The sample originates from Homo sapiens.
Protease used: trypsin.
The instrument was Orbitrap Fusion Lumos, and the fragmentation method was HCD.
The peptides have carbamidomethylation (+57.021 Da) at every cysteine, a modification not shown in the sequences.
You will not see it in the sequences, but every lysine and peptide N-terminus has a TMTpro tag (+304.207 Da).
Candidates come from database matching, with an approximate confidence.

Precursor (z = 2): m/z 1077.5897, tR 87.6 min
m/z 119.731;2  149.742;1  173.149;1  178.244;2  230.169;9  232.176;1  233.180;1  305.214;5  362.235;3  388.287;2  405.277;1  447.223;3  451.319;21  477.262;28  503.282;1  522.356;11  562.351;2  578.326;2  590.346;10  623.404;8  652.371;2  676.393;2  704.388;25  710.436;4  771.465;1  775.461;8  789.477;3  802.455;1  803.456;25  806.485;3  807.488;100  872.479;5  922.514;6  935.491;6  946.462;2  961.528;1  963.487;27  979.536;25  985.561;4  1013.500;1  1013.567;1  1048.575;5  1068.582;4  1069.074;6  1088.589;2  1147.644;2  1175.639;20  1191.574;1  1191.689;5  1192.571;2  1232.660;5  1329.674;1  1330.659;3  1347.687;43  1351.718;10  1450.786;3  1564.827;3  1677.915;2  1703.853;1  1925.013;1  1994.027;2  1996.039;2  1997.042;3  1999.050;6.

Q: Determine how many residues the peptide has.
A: 15 amino acid residues.

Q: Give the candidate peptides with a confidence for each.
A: GDINVCIVGDPSTAK - 99%

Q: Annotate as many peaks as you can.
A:
  451.319 y(1)
  522.356 y(2)
  623.404 y(3)
  710.436 y(4)
  807.488 y(5)
  922.514 y(6)
  979.536 y(7)
  1191.689 y(9)
  1351.718 y(10)
  1450.786 y(11)
  1564.827 y(12)
  1677.915 y(13)
  362.235 b(1)
  477.262 b(2)
  590.346 b(3)
  704.388 b(4)
  803.456 b(5)
  963.487 b(6)
  1175.639 b(8)
  1232.660 b(9)
  1347.687 b(10)
  1703.853 b(14)
  789.477 y(5)-H2O
  961.528 y(7)-H2O
  946.462 b(6)-NH3
  1329.674 b(10)-H2O
  1330.659 b(10)-NH3
  562.351 a(3)
  676.393 a(4)
  775.461 a(5)
  935.491 a(6)
  1147.644 a(8)
  1068.582 prec-H2O 2+
  1069.074 prec-NH3 2+
  305.214 whole tag

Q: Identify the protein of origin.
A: DNA replication licensing factor MCM6 (MCM6, Q14566), residues 388 to 402.

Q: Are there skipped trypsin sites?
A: No.

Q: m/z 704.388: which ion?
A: At m/z 704.388: b(4), corresponding to the first 4 residues (GDIN), charge 1+.

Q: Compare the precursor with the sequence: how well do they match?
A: A theoretical m/z of 1077.5897 puts the error at 0.0 ppm.